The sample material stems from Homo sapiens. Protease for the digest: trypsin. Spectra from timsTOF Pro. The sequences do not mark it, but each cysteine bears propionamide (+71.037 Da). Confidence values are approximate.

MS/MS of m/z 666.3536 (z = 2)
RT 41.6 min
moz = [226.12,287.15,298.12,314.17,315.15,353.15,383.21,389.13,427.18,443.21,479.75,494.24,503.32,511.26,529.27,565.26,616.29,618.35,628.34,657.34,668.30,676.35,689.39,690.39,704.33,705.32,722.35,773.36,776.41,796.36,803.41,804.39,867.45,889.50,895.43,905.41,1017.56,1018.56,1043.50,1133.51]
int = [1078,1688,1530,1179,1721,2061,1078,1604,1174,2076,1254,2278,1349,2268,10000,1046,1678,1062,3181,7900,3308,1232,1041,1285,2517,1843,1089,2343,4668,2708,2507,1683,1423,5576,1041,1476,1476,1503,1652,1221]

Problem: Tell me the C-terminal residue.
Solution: It is lysine (K).

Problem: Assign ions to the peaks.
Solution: a2 (287.15), b2-NH3 (298.12), b2 (315.15), int(SADD) (389.13), b3 (443.21), y4 (503.32), y5 (618.35), prec-H2O(2+) (657.34), y6 (689.39), y7 (776.41), y8 (889.50), y9 (1017.56), y9+i (1018.56)

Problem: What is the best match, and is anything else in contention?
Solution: {"QWQLSADDLKK": "99%"}

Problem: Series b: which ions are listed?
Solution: b2 and b3.

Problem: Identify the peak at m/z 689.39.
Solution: For m/z 689.39, the assignment is y6: the last 6 residues (ADDLKK), charge 1+.

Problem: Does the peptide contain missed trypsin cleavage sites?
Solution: Missed sites: 1, after K10.